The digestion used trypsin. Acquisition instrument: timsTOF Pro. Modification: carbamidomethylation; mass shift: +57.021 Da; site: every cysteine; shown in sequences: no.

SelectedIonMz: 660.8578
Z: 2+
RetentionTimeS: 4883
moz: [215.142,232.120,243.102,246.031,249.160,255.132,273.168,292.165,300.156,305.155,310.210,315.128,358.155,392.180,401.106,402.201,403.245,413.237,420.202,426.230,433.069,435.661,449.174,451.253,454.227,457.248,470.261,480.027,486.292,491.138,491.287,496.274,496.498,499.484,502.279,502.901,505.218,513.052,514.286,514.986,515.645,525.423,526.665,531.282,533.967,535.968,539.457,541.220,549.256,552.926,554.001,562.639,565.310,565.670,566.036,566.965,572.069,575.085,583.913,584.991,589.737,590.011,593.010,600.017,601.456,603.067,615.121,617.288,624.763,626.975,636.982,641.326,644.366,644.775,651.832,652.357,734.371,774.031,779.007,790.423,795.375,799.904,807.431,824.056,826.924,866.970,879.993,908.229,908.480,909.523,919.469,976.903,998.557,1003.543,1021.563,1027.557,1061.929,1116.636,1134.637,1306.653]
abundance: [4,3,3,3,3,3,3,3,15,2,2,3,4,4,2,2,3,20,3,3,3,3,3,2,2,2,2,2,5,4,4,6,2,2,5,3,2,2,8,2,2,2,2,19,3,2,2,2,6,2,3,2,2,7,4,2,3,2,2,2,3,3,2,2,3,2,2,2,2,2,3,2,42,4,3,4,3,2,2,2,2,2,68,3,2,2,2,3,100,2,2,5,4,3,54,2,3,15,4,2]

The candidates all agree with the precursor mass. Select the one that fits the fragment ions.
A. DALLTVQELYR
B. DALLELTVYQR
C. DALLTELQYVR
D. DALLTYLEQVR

Candidate D. The matched b and y ions number 7 for A, 6 for B, 8 for C and 11 for D.

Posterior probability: 0.99
Ion assignments: y4 531.28 | y5 644.37 | y6 807.43 | y7 908.48 | y8 1021.56 | y9 1134.64 | b3 300.16 | b4 413.24 | b5 514.29 | b7 790.42 | b8 919.47 | y8-H2O 1003.54 | y8-H2O(2+) 502.28 | y9-H2O 1116.64 | b5-H2O 496.27 | a5 486.29 | prec-NH3(2+) 652.36 | internal LEQV 470.26